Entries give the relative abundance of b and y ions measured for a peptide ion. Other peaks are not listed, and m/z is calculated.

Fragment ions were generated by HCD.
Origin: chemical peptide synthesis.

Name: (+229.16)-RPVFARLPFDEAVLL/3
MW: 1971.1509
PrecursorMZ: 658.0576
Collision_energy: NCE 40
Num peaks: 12
132.102 130 y1
245.186 180 y2
344.254 210 y3
386.271 240 b1
478.803 90 b6^2
535.345 20 b7^2
657.406 50 b9^2
714.919 999 b10^2
779.441 759 b11^2
793.951 20 y14^2
814.959 549 b12^2
864.493 110 b13^2

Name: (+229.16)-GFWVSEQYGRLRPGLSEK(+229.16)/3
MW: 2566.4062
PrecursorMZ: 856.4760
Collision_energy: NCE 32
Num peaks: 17
287.192 250 b1
376.276 874 y1
434.260 375 b2
592.350 250 y3
620.339 375 b3
671.412 125 y10^2
719.408 375 b4
806.440 250 b5
816.973 749 y12^2
854.960 749 b12^2
859.509 999 y6
925.010 375 y14^2
935.482 500 b6
974.544 250 y15^2
1067.584 500 y16^2
1096.576 624 b17^2
1141.118 250 y17^2

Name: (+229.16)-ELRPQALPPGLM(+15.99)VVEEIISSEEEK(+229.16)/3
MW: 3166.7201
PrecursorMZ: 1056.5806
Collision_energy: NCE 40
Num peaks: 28
359.213 160 b1
376.276 989 y1
462.777 120 b6^2
472.297 60 b2
505.318 629 y2
519.319 340 b7^2
567.845 400 b8^2
628.398 190 b3
634.361 380 y3
644.882 559 b10^2
701.424 919 b11^2
763.404 230 y4
774.942 599 b12^2
824.476 200 b13^2
850.436 420 y5
853.509 110 b5
874.010 130 b14^2
924.546 210 b6
937.468 999 y6
1003.053 60 b16^2
1037.630 969 b7
1050.552 629 y7
1163.636 240 y8
1288.757 140 b10
1292.678 150 y9
1401.842 170 b11
1421.721 150 y10
1520.789 70 y11

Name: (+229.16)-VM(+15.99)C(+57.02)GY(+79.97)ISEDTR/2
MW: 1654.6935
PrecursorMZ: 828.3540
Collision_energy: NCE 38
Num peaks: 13
175.119 230 y1
276.167 999 y2
329.239 210 b1
391.194 80 y3
476.274 20 b2
520.236 30 y4
607.268 40 y5
693.326 30 b4
720.352 30 y6
936.356 20 b5
1020.403 40 y8
1180.434 30 y9
1380.541 30 b9